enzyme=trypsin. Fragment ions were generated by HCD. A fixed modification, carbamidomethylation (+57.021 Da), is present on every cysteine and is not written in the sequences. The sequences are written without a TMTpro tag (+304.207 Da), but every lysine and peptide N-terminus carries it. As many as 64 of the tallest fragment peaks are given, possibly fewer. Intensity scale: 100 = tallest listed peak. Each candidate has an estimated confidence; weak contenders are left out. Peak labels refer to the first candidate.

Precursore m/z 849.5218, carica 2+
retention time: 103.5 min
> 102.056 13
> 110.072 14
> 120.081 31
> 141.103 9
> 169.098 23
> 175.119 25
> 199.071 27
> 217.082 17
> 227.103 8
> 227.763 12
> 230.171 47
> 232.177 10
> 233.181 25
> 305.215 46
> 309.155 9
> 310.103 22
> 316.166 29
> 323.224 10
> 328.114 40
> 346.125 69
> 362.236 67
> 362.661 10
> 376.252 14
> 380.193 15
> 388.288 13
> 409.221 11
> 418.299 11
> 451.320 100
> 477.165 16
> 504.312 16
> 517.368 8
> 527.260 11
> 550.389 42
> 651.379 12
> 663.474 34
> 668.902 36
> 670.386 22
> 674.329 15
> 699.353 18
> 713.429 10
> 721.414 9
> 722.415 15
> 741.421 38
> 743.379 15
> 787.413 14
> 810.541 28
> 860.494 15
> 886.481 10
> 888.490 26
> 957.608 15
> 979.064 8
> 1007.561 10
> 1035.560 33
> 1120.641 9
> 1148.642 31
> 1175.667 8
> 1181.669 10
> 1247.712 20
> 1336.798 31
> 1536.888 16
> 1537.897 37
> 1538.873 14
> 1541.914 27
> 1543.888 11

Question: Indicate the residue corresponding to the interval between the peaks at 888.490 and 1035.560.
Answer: Between the peaks lies a gap of 147.070, matching phenylalanine (F), for which the residue mass is 147.068.

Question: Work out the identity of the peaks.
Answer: 120.081 -> immonium F, 305.215 -> whole tag, 309.155 -> internal-PPN, 362.236 -> b1, 380.193 -> internal-PPNA, 451.320 -> y1, 527.260 -> internal-PPNAF, 550.389 -> y2, 663.474 -> y3, 668.902 -> y9^2, 670.386 -> b4, 674.329 -> internal-PPNAFF, 713.429 -> a5, 741.421 -> b5, 810.541 -> y4, 860.494 -> a6, 888.490 -> b6, 957.608 -> y5, 1007.561 -> a7, 1035.560 -> b7, 1120.641 -> a8, 1148.642 -> b8, 1247.712 -> b9, 1336.798 -> y9

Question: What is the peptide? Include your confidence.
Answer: GPPNAFFLVK [fairly confident, 90%]